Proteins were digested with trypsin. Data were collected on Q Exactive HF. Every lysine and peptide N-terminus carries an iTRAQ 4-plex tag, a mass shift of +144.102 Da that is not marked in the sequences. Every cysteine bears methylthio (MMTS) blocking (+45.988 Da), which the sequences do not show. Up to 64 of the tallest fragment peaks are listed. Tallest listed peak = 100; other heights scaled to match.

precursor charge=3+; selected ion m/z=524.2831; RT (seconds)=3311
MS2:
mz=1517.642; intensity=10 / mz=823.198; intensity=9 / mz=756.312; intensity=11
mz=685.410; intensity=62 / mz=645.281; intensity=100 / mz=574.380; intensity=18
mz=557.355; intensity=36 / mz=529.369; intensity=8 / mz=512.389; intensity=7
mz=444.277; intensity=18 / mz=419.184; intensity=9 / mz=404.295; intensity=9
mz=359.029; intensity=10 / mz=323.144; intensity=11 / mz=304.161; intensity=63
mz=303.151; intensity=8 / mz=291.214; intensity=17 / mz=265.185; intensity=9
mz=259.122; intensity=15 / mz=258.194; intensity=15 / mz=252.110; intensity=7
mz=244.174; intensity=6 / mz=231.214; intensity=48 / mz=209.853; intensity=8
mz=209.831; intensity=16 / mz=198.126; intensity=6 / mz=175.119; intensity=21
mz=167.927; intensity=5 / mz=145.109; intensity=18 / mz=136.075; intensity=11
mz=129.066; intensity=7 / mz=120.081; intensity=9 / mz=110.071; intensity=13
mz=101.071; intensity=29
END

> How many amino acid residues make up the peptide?
Peptide length = 11 residues.

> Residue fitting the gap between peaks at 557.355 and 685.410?
It works out to 128.055, which fits glutamine (Q) (residue mass 128.059).

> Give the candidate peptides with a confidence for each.
LWLQLQPEDER
Conf.: 99%

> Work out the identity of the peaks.
101.071 is immonium Q, 145.109 is tag ion, 175.119 is y1, 258.194 is b1, 304.161 is y2, 323.144 is y5 2+, 419.184 is y3, 444.277 is b2, 529.369 is a3, 557.355 is b3, 645.281 is y5, 685.410 is b4, 756.312 is y6-NH3

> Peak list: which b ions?
b1, b2, b3 and b4.

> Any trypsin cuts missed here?
No site was missed.

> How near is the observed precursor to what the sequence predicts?
The theoretical value, m/z 524.2830, yields a relative error of +0.1 ppm.